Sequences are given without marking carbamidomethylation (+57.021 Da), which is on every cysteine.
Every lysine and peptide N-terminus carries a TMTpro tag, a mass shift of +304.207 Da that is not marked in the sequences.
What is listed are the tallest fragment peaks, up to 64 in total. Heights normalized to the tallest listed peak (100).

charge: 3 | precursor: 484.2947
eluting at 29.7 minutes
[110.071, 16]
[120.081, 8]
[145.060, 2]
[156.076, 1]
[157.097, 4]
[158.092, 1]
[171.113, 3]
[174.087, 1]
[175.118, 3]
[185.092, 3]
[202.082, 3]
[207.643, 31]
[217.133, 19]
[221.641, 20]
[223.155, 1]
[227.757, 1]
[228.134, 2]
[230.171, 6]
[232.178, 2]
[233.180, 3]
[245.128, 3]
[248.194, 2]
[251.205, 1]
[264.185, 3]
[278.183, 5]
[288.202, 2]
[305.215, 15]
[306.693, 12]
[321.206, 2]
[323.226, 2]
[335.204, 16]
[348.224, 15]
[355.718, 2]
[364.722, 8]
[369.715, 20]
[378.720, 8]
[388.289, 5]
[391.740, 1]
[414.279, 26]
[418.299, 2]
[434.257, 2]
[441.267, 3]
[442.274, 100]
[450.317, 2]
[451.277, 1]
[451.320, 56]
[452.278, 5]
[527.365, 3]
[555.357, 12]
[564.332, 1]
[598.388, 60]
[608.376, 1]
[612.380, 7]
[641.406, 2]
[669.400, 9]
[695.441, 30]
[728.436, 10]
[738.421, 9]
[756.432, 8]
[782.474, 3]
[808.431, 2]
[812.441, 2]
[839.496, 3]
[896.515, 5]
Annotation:
110.071 imm(H)
120.081 imm(F)
145.060 int(GS)
157.097 int(SP-CO)
171.113 int(IG)
185.092 int(SP)
202.082 int(GGS)
217.133 int(PF-CO)
221.641 b1++
228.134 int(IGG)
245.128 int(PF)
278.183 b2++
305.215 intact tag
306.693 b3++
335.204 b4++
348.224 y3++
369.715 b5-H2O++
378.720 b5++
391.740 y4++
414.279 a1
442.274 b1
451.320 y1
527.365 a2
555.357 b2
598.388 y2
612.380 b3
641.406 a4
669.400 b4
695.441 y3
728.436 a5
738.421 b5-H2O
756.432 b5
782.474 y4
839.496 y5
896.515 y6
Putative IDs: {"HIGGSPFK": 0.99}
Formula: C55[13C]14H109N13[15N]4O16
Monoisotopic mass: 1449.8589 Da
Precursor mass error: +2.3 ppm
Share of listed intensity explained: 84%
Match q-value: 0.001
Protein's organism: Homo sapiens
Observed mass: 1449.862 Da
Order not fixed by the main ion series: none

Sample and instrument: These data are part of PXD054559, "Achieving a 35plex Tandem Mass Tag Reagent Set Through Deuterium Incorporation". Source species: Homo sapiens. Sample conditions: material: cells. The peptides come from proteins digested with trypsin. Fragmentation used: HCD.